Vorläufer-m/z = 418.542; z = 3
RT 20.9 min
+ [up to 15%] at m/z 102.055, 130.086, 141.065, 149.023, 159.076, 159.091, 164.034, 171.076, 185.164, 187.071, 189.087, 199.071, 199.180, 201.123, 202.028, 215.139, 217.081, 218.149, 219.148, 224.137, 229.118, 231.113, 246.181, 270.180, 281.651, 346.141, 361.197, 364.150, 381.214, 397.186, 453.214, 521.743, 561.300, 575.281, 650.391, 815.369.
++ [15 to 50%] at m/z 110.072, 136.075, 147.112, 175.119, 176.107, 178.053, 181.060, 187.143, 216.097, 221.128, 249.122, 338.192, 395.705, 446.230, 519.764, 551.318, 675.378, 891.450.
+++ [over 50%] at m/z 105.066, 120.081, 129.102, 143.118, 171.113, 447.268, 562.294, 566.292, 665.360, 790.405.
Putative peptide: SQFTDLN[Deamidated]GSKR (confident)
Modifications: deamidation on N7
Theoretical neutral mass: 1252.6048 Da
Explained intensity: 37%
Cleavages seen: 7 of 10
Source protein: Cilia- and flagella-associated protein 95 (CFAP95, Q5VTT2)
Position in protein: 186-196
Protein's organism: Homo sapiens
Peak identities: 175.119 = y1 | 447.268 = y4 | 224.137 = y4^2 | 562.294 = y5 | 281.651 = y5^2 | 675.378 = y6 | 338.192 = y6^2 | 790.405 = y7 | 395.705 = y7^2 | 891.450 = y8 | 446.230 = y8^2 | 519.764 = y9^2 | 216.097 = b2 | 575.281 = y10-NH3^2 | 199.071 = b2-NH3 | 346.141 = b3-NH3 | 364.150 = int FTD | 120.081 = immonium F

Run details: The analysed material came from Homo sapiens. Conditions of this sample: material: ejaculated spermatozoa. The proteins underwent trypsin digestion. Fragmented by HCD.